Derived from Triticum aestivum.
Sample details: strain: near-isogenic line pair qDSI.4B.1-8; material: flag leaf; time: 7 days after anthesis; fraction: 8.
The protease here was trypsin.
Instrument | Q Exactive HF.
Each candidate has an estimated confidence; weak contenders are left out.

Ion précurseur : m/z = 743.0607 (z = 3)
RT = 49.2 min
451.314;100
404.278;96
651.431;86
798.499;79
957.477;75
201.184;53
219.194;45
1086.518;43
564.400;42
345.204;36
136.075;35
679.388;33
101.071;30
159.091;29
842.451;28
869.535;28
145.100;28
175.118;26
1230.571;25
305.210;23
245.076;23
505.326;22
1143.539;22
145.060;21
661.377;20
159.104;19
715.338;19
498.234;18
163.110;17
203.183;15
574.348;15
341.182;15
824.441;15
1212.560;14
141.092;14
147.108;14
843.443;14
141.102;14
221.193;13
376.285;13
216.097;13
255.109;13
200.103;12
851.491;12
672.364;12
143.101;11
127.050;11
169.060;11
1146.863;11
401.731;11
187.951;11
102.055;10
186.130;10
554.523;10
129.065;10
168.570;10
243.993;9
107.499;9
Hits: {"(+304.21)-VTSSYDEGSQAFSLK(+304.21)": "99%"}
Elemental formula: C84[13C]14H155N23[15N]2O33; Precursor mass error: -1.2 ppm; Neutral mass: 2226.160 Da; Residues whose order the peaks leave open: none
Ions assigned: y1 +K(+304.21) = 451.314 | y2 +L = 564.400 | y3 +S = 651.431 | y4 +F = 798.499 | y5 +A = 869.535 | b1 +(+304.21)-V = 404.278 | b2 +T = 505.326 | b4 +SS = 679.388 | b5 +Y = 842.451 | b6 +D = 957.477 | b7 +E = 1086.518 | b8 +G = 1143.539 | b9 +S = 1230.571 | b3-H2O = 574.348 | b4-H2O = 661.377 | b5-H2O = 824.441 | b9-H2O = 1212.560 | a1 = 376.285 | internal-GS-H2O = 127.050 | internal-GS = 145.060 | internal-QA = 200.103 | internal-SQ = 216.097 | internal-DE = 245.076 | imm Q = 101.071 | imm E = 102.055 | imm Y = 136.075 | intact tag = 305.210